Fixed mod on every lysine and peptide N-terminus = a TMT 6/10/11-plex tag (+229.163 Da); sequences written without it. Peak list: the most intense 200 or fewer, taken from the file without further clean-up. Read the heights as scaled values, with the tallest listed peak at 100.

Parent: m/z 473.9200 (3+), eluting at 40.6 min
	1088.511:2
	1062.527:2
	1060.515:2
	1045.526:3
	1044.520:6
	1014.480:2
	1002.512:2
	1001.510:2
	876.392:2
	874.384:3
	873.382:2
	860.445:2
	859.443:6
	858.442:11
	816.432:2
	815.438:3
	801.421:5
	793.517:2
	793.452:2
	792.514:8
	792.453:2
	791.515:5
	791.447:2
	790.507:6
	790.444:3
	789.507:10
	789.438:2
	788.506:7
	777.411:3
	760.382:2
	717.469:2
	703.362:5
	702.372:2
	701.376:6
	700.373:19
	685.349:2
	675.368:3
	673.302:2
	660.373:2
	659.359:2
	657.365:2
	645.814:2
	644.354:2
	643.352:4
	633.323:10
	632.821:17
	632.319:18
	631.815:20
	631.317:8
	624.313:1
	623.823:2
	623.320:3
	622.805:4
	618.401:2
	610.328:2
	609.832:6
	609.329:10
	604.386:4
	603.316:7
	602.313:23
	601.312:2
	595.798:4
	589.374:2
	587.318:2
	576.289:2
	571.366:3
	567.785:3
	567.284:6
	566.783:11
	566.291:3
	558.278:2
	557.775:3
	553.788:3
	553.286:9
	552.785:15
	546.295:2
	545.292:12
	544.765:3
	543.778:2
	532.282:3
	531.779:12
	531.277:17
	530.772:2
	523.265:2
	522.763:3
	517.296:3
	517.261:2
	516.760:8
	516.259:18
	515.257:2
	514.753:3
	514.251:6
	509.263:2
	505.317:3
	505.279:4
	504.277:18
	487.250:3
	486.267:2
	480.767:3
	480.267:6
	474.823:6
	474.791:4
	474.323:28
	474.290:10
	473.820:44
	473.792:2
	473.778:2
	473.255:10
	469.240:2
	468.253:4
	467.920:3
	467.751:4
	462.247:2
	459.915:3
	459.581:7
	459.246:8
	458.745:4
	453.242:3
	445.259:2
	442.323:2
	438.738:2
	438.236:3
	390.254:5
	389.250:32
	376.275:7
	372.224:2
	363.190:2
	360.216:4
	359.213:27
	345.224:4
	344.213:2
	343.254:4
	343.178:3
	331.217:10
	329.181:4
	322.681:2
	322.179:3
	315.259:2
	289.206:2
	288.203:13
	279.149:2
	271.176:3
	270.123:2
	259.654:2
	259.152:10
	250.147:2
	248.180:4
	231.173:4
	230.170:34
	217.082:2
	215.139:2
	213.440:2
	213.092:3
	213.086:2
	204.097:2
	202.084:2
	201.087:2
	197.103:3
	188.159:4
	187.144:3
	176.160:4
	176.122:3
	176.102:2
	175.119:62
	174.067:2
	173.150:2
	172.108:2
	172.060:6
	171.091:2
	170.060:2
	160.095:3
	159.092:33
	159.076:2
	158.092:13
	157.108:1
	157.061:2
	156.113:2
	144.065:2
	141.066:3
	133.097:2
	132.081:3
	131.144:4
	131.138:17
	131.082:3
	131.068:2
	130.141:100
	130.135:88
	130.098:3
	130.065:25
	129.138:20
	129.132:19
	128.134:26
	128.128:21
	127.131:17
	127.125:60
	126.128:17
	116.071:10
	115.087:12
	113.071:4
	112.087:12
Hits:
1. EWGTGRDTLR (99%)
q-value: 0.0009
From protein: Calcium-transporting ATPase (ATP2A1, A0A5F5PZQ9)
Taxon: Equus caballus
Precursor neutral mass: 1418.738 Da
Order taken from the database: none
Ion assignments: 175.12 [y1] | 288.20 [y2] | 389.25 [y3] | 504.28 [y4] | 660.37 [y5] | 438.24 [y8++] | 531.28 [y9++] | 359.21 [b1] | 545.29 [b2] | 602.31 [b3] | 703.36 [b4] | 760.38 [b5] | 458.75 [b6++] | 516.26 [b7++] | 566.78 [b8++] | 623.32 [b9++] | 157.11 [y1-H2O] | 158.09 [y1-NH3] | 271.18 [y2-NH3] | 372.22 [y3-NH3] | 486.27 [y4-H2O] | 487.25 [y4-NH3] | 643.35 [y5-NH3] | 322.18 [y5-NH3++] | 700.37 [y6-NH3] | 801.42 [y7-NH3] | 858.44 [y8-NH3] | 1044.52 [y9-NH3] | 522.76 [y9-NH3++] | 685.35 [b4-H2O] | 1014.48 [b7-NH3] | 557.78 [b8-H2O++] | 331.22 [a1] | 517.30 [a2] | 675.37 [a4] | 467.92 [precursor-H2O+++] | 131.08 [internal GT-CO] | 141.07 [internal GT-H2O] | 159.08 [internal GT] | 187.14 [internal TL-CO] | 215.14 [internal TL] | 217.08 [internal DT] | 112.09 [R-NH3 immonium] | 159.09 [W immonium] | 230.17 [whole tag] | 126.13 [tag reporter] | 127.13 [tag reporter] | 127.13 [tag reporter] | 128.13 [tag reporter] | 128.13 [tag reporter] | 129.13 [tag reporter] | 129.14 [tag reporter] | 130.14 [tag reporter] | 130.14 [tag reporter] | 131.14 [tag reporter] | 131.14 [tag reporter] | 160.10 [W immonium isotope] | 176.12 [y1 isotope] | 231.17 [whole tag isotope] | 289.21 [y2 isotope] | 322.68 [y5-NH3++ isotope] | 360.22 [b1 isotope] | 390.25 [y3 isotope] | 438.74 [y8++ isotope] | 468.25 [precursor-H2O+++ isotope] | 505.28 [y4 isotope] | 516.76 [b7++ isotope] | 517.26 [b7++ 2nd isotope] | 523.27 [y9-NH3++ isotope] | 531.78 [y9++ isotope] | 532.28 [y9++ 2nd isotope] | 546.30 [b2 isotope] | 558.28 [b8-H2O++ isotope] | 567.28 [b8++ isotope] | 567.79 [b8++ 2nd isotope] | 603.32 [b3 isotope] | 623.82 [b9++ isotope] | 644.35 [y5-NH3 isotope] | 701.38 [y6-NH3 isotope] | 702.37 [y6-NH3 2nd isotope] | 859.44 [y8-NH3 isotope] | 860.45 [y8-NH3 2nd isotope] | 1045.53 [y9-NH3 isotope]

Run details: Taxonomy: Equus caballus. Conditions of this sample: strain: Warmblood; material: gluteus medius muscle; mixed groups: myofibrillar myopathy and control horses in one TMT10 set; extract: RIPA buffer protein extract, tryptic peptides. Digestion: trypsin. Spectra from Q Exactive HF.